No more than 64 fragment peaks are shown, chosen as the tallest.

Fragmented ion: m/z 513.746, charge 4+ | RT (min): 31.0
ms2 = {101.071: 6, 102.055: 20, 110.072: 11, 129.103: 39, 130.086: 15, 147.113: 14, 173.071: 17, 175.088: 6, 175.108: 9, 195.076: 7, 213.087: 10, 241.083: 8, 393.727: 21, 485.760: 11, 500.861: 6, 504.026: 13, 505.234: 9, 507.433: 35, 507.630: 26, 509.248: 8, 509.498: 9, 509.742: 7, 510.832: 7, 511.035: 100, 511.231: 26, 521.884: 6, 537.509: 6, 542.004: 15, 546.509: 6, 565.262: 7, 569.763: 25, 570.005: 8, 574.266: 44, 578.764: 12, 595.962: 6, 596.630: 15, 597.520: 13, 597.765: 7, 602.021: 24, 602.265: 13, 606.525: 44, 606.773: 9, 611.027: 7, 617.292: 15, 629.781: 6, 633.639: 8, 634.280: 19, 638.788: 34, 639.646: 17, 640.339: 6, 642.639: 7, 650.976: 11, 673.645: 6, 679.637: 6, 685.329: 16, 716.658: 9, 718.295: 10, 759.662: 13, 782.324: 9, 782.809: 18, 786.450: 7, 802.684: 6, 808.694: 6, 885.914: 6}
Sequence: TTM(+15.99)EKGGEYKDYSAEKAK, tentative, 60%
Measured neutral mass: 2050.955 Da
Fragment ions: y1-H2O 129.10 | Imm-E 102.06 | y16+++ 617.29 | y1-NH3 130.09 | y1 147.11 | y17+++ 650.98 | a2 175.11 | prec-NH3++++ 509.50 | prec-H2O++++ 509.25

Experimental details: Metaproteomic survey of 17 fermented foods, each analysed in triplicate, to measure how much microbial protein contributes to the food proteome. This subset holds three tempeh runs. Recorded for this sample: material: tempeh; extract: SDS lysate, S-Trap tryptic peptides. The protease used was trypsin. MS/MS on Orbitrap Exploris 480, fragmentation by HCD.